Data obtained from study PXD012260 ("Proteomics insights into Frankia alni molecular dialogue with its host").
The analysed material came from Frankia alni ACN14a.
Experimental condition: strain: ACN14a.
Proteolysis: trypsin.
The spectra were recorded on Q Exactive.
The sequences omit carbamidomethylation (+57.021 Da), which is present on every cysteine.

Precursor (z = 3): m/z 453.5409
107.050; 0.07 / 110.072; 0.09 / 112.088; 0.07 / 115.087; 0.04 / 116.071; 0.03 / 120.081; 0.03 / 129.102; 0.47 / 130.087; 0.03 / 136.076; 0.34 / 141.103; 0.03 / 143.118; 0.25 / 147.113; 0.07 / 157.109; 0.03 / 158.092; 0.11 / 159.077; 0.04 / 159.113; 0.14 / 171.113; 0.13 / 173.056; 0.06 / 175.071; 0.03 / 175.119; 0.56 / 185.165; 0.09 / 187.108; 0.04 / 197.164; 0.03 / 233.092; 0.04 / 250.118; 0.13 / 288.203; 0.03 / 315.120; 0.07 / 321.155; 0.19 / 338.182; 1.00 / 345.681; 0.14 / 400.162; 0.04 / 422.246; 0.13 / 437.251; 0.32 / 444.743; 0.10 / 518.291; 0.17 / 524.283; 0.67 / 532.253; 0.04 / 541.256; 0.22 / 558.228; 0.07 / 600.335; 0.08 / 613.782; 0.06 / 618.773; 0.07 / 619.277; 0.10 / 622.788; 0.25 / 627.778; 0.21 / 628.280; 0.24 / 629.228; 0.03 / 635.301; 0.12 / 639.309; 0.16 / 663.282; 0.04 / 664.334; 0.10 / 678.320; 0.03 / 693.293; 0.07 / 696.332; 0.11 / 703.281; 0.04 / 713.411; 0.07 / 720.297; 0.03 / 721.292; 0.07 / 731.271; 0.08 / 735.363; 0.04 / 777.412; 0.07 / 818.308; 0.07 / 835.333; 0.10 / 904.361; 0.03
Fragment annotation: 175.119: y1; 338.182: y2; 437.251: y3; 524.283: y4; 639.309: y5; 696.332: y6; 541.256: y9(2+); 622.788: y10(2+); 663.282: b5; 835.333: b7; 157.109: y1-18; 158.092: y1-17; 321.155: y2-17; 678.320: y6-18; 532.253: y9-18(2+); 613.782: y10-18(2+); 703.281: b6-17; 818.308: b7-17; 904.361: b8-18; 250.118: a2; 159.113: internal-SV-28; 173.056: internal-DG; 187.108: internal-SV; 112.088: R-17 immonium; 136.076: Y immonium
ID: NYRNDGDSVYR
Conf.: near certain, 99%
Modified residues: none; Formula: C56H83N19O21; Error: -0.2 ppm; Intensity explained: 57%; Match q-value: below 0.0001; Protein match: succinate dehydrogenase (sdhA, Q0RE27); Residues: 93-103; Measured neutral mass: 1357.601 Da; Residues whose order the peaks leave open: R3-D5